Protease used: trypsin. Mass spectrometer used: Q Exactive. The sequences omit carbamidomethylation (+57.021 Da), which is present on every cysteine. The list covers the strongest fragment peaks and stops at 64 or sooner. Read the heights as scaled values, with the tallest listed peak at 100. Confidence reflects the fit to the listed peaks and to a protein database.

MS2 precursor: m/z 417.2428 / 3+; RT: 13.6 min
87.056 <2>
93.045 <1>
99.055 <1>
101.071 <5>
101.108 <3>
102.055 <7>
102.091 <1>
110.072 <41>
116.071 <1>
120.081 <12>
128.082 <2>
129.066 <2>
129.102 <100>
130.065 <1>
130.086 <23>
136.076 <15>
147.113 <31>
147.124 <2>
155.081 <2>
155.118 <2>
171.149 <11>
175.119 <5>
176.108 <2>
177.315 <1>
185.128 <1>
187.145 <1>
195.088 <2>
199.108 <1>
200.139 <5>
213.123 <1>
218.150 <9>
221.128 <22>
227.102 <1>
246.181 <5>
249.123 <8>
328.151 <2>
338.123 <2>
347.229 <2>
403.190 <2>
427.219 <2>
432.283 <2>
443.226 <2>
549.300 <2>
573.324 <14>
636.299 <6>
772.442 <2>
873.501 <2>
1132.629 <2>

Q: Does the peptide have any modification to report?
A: No modification to report.

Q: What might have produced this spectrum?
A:
1. KTFTAKPETVK [confident, 99%]

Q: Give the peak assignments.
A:
101.108,a1
102.055,imm(E)
120.081,imm(F)
129.102,y1-H2O
130.086,y1-NH3
147.113,y1
213.123,b2-NH3
246.181,y2
328.151,int PET
347.229,y3
427.219,int PETV
549.300,b5
573.324,y5
873.501,y8